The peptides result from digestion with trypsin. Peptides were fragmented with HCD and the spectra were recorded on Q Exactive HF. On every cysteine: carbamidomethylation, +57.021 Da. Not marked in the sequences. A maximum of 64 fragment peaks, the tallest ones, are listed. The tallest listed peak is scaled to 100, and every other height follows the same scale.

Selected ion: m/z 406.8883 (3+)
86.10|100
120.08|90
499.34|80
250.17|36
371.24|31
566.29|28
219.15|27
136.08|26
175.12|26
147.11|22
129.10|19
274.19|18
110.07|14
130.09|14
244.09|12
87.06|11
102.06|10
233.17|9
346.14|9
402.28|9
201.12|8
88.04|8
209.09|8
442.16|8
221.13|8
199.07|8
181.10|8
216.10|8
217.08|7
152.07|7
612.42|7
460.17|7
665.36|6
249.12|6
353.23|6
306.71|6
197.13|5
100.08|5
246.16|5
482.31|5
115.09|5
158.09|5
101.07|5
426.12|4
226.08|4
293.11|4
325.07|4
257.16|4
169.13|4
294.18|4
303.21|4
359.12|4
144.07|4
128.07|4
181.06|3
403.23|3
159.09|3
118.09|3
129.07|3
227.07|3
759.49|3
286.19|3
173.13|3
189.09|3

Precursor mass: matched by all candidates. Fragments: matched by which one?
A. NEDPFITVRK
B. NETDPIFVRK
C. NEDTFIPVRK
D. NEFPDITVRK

Choice C, NEDTFIPVRK.

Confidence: 99%
Matched peaks:
147.11: y1+
303.21: y2+
402.28: y3+
499.34: y4+
250.17: y4++
612.42: y5+
306.71: y5++
759.49: y6+
244.09: b2+
359.12: b3+
460.17: b4+
129.10: y1-H2O+
130.09: y1-NH3+
286.19: y2-NH3+
482.31: y4-NH3+
226.08: b2-H2O+
227.07: b2-NH3+
442.16: b4-H2O+
87.06: a1+
216.10: a2+
169.13: int(PV-CO)
189.09: int(DT-CO)
197.13: int(PV)
199.07: int(DT-H2O)
217.08: int(DT)
221.13: int(TF-CO)
249.12: int(TF)
353.23: int(PVR)
86.10: L/I immonium
88.04: D immonium
102.06: E immonium
120.08: F immonium